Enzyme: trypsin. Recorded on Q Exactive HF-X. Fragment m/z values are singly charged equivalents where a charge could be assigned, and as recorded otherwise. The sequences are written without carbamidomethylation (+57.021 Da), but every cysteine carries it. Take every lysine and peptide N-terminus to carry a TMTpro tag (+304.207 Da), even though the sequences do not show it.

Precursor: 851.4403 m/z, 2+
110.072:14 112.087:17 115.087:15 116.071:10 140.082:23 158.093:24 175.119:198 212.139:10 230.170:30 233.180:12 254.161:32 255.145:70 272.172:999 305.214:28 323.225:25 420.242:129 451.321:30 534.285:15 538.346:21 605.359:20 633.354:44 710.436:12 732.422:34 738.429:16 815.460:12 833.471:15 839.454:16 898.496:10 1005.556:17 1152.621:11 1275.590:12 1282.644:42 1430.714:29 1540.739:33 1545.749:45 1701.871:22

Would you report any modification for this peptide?
Yes. The peptide carries the following: deamidation on N1.

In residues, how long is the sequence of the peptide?
Its length is 13 residues.

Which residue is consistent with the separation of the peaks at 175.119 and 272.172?
They sit 97.053 apart, and that matches proline (P) (residue mass 97.053).

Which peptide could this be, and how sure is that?
N(deam)GGVVTTAFYDPR
How sure: 99%

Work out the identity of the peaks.
175.12: y1
272.17: y2
1282.64: y12
420.24: b1
534.29: b3
633.35: b4
732.42: b5
833.47: b6
1005.56: b8
1152.62: b9
1430.71: b11
158.09: y1-NH3
254.16: y2-H2O
255.15: y2-NH3
815.46: b6-H2O
605.36: a4
1701.87: prec
112.09: imm R-NH3
305.21: intact tag

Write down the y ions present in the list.
y1, y2 and y12.

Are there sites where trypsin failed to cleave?
It has none.